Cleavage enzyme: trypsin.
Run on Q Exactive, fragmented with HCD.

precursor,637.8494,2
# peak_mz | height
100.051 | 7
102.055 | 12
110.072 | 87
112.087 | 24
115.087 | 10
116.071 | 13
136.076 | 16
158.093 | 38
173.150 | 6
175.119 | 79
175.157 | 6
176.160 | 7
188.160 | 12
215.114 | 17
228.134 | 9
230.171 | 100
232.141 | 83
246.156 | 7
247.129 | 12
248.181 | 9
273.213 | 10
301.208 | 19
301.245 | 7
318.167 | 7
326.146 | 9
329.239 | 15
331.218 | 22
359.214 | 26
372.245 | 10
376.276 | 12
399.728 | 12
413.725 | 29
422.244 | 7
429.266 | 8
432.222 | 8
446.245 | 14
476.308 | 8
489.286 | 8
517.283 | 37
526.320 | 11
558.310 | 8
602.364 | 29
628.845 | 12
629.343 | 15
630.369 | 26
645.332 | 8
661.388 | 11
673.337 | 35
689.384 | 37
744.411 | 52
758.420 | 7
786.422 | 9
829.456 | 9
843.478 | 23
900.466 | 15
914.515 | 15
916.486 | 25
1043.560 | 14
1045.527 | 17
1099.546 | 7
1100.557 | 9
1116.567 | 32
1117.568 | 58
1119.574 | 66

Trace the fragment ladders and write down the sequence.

Since the precursor at m/z 637.8494 has charge 2+, its neutral mass is 1273.684 Da.

Start at 19.018 (water plus a proton) and follow the y series from the C-terminus:
y1 175.119: +156.101 = R
y2 232.141: +57.022 = G
y4 432.222: +200.081 = a gap (could be A + E, in either order)
y6 645.332: +213.110 = a gap (could be G + R, or N + V, in either order)
y7 758.420: +113.088 = L/I
y8 829.456: +71.036 = A
y9 916.486: +87.030 = S
What is left from the last y ion to MH+: 358.21 = E with the terminal +229.16

Reading from the N-terminal end, the b series starts at a proton (1.007):
b1 359.214: +358.207 = E with the terminal +229.16
b2 446.245: +87.031 = S
b3 517.283: +71.038 = A
b4 630.369: +113.086 = L/I
b5 744.411: +114.042 = N
b6 843.478: +99.067 = V
b7 914.515: +71.037 = A
b8 1043.560: +129.045 = E
The gap from the last b ion to the whole peptide (MH+, less water) is 213.12, which corresponds to a gap (could be G + R, or N + V, in either order)

The peptide assignment is (tmt)-ESAINVAEGR, for which the calculated mass is 1273.683 Da. The mass differences alone cannot distinguish L from I.

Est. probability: 99%
Assigned peaks: 102.06 -> immonium E | 112.09 -> immonium R-NH3 | 158.09 -> y1-NH3 | 175.12 -> y1 | 215.11 -> y2-NH3 | 230.17 -> tag ion | 232.14 -> y2 | 331.22 -> a1 | 359.21 -> b1 | 432.22 -> y4 | 446.25 -> b2 | 489.29 -> a3 | 517.28 -> b3 | 628.85 -> parent-H2O++ | 629.34 -> parent-NH3++ | 630.37 -> b4 | 645.33 -> y6 | 744.41 -> b5 | 758.42 -> y7 | 829.46 -> y8 | 843.48 -> b6 | 914.52 -> b7 | 916.49 -> y9 | 1043.56 -> b8